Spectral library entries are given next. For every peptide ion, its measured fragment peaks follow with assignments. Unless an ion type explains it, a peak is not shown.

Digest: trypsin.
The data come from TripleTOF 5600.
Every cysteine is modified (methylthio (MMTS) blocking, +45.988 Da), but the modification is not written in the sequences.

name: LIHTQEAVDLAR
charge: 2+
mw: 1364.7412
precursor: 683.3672
data:
  359.236: 54  # y3
  364.235: 24  # b3
  561.284: 61  # y10-18^2+
  570.302: 65  # y10^2+
  573.346: 22  # y5
  644.375: 39  # y6
  773.411: 70  # y7
  901.475: 69  # y8
  1002.533: 100  # y9
  1007.508: 54  # b9
  1139.588: 39  # y10
Reliability: high